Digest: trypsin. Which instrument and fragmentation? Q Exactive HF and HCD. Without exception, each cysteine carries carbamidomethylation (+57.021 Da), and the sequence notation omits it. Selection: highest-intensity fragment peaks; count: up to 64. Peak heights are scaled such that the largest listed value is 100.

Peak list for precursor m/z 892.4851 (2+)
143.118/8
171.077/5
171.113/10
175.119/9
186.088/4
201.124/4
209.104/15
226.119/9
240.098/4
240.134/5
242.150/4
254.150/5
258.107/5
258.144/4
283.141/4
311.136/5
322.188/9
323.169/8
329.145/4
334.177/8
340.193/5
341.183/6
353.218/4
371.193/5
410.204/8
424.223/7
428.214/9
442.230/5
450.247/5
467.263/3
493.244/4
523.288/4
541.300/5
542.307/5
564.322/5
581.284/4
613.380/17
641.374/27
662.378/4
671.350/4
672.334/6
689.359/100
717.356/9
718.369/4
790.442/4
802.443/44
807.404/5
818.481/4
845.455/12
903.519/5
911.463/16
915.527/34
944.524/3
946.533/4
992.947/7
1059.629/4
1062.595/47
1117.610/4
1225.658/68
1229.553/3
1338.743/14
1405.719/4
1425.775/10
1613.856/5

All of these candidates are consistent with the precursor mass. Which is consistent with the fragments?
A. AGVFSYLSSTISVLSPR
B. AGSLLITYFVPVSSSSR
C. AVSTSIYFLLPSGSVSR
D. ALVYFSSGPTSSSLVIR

C
Matched ions (b and y): 2 for A, 1 for B, 11 for C and 1 for D.

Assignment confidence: 0.99
Interpreted peaks:
- 143.118: a2
- 171.113: b2
- 175.119: y1
- 201.124: SI internal
- 240.134: b3-H2O
- 258.144: b3
- 329.145: PSGS internal
- 341.183: b4-H2O
- 424.223: IYF internal
- 428.214: b5-H2O
- 523.288: y10-NH3^2+
- 541.300: b6-H2O
- 671.350: y7-H2O
- 672.334: y7-NH3
- 689.359: y7
- 802.443: y8
- 915.527: y9
- 1062.595: y10
- 1225.658: y11
- 1338.743: y12
- 1425.775: y13
- 1613.856: y15